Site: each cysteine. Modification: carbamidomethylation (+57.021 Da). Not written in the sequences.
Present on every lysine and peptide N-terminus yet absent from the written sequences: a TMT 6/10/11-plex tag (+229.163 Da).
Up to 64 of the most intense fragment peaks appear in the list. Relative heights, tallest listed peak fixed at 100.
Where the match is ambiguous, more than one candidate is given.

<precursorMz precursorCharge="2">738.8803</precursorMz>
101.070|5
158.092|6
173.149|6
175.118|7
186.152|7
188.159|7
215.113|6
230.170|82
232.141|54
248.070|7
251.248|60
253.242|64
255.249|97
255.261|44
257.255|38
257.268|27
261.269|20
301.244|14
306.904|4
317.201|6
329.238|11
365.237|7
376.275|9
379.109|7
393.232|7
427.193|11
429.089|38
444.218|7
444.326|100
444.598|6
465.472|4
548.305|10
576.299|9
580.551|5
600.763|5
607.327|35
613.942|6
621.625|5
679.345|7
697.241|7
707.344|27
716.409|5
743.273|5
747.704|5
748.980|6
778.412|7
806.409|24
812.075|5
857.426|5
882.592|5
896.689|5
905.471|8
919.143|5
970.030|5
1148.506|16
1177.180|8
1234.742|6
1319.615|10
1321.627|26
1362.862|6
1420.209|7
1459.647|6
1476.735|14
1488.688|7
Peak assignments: y1 at 175.12; y2 at 232.14; y4 at 444.22; y10 at 1148.51; b1 at 329.24; b3 at 576.30; b4 at 707.34; b5 at 806.41; b6 at 905.47; y1-NH3 at 158.09; y2-NH3 at 215.11; y4-NH3 at 427.19; a1 at 301.24; a3 at 548.31; a4 at 679.35; a5 at 778.41; imm. Q at 101.07; cleaved tag at 230.17
Potential peptides:
#1 VSCMVVQPDGR, confident
Modified residues: only the fixed ones
Chemical formula: C58[13C]4H106N17[15N]O19S2
Mass error: +2.2 ppm
Share of listed intensity explained: 29%
Backbone bonds with an ion: 8 of 10
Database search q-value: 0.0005
Protein: Filamin-B-like (A0A3Q2DPS8)
Protein positions: 1439-1449
Protein's organism: Cyprinodon variegatus
Precursor neutral mass: 1475.746 Da
Residues the ladder does not order: S2-C3, P8-D9

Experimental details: The sample comes from Cyprinodon variegatus. Experimental condition: run type: fraction series; material: liver; sex: male; TMT mix: 5 ethinyl estradiol 100 ng/L pools and 5 solvent control (DMSO) pools; time: 7 days exposure. Proteins were proteolysed with trypsin. Instrument used: LTQ Orbitrap Elite.